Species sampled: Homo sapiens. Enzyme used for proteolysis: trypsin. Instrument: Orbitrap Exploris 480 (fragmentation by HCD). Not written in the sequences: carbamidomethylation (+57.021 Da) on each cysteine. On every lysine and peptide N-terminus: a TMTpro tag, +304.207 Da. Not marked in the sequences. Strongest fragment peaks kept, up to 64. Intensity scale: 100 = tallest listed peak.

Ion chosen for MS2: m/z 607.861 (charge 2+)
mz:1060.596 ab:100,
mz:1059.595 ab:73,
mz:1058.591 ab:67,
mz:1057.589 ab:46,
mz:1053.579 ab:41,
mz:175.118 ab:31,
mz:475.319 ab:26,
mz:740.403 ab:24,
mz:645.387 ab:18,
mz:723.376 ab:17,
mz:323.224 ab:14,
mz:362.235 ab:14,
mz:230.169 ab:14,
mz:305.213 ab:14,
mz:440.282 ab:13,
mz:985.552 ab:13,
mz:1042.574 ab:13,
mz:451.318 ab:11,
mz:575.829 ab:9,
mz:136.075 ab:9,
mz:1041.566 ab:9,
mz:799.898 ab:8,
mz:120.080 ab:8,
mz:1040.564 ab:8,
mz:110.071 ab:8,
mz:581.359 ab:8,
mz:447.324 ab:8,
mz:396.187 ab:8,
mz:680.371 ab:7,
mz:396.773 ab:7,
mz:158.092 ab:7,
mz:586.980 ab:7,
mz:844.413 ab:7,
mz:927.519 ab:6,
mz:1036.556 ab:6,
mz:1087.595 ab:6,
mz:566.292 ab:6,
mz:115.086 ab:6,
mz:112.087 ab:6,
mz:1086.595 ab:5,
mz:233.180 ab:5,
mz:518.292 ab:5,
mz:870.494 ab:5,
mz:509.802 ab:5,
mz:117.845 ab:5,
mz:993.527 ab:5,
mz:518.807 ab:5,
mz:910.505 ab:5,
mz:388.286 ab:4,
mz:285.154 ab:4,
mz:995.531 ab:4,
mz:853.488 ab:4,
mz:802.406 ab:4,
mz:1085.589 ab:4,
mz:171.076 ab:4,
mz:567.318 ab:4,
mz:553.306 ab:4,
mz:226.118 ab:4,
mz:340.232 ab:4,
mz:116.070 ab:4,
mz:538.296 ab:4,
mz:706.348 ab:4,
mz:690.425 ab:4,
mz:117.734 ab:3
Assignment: GLP[Oxidation]GPQGLR - 0.75
Neutral mass: 1213.707 Da
Matched peaks: 112.087: Imm-R-NH3, 158.092: y1-NH3, 175.118: y1, 305.213: whole tag, 362.235: b1, 396.187: int P[Oxidation]GPQ, 447.324: a2, 475.319: b2, 553.306: y5-NH3, 566.292: int P[Oxidation]GPQGL, 645.387: b4, 723.376: y7-NH3, 740.403: y7, 853.488: y8, 870.494: b6, 927.519: b7